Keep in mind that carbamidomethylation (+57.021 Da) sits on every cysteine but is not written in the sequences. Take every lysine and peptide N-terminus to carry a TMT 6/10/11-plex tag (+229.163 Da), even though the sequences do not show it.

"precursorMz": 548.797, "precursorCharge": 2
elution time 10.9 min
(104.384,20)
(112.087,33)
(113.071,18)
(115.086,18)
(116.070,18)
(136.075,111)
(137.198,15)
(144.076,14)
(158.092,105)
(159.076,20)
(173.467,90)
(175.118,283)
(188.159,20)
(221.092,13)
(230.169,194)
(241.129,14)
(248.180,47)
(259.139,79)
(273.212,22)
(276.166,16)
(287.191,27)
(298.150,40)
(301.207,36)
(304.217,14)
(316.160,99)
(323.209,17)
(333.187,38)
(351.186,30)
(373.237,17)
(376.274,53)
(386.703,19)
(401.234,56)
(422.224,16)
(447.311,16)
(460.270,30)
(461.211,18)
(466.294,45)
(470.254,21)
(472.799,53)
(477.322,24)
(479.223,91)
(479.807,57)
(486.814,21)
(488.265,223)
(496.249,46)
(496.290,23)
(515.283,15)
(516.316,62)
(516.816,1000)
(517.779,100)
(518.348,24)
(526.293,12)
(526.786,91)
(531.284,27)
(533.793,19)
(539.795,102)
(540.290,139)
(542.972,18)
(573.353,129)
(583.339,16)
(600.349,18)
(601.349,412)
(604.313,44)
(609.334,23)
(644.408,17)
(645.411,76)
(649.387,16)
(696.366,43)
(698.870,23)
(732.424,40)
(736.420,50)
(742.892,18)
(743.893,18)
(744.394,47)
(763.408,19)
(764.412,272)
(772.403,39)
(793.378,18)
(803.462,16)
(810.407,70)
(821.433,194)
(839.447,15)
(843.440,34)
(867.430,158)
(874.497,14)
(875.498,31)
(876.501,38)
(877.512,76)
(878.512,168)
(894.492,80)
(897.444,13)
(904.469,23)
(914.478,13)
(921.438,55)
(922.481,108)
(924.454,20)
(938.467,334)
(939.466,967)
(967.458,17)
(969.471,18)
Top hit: GNSIYGTR (confident, 99%)
Molecular formula: C44[13C]4H78N13[15N]O15 | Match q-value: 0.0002 | Precursor neutral mass: 1095.579 Da | Residues the ladder does not order: none
Peak assignments:
  601.349 b4
  175.118 y1
  764.412 b5
  488.265 b3
  821.433 b6
  230.169 intact tag
  540.290 precursor-NH3++
  573.353 a4
  136.075 Y immonium
  922.481 b7
  158.092 y1-NH3
  539.795 precursor-H2O++
  316.160 y3-NH3
  479.223 y4-NH3
  894.492 a7
  259.139 y2-NH3
  810.407 y7
  401.234 b2
  736.420 a5
  496.249 y4
  696.366 y6
  333.187 y3
  112.087 R-NH3 immonium
  460.270 a3
  287.191 b1
  904.469 b7-H2O
  609.334 y5
  470.254 b3-H2O
  793.378 y7-NH3
  373.237 a2
  276.166 y2
  583.339 b4-H2O

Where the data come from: The biological source of the sample is Thermochaetoides thermophila. Recorded for this sample: strain: CGMCC 3.17990; material: mycelium; medium: CCM medium; time: 3 days growth; temperature: 30, 50 and 55 °C mixed in one TMT set; fraction: 14. Digestion: trypsin. The peptide ions were fragmented by HCD; the mass spectrometer was Q Exactive Plus.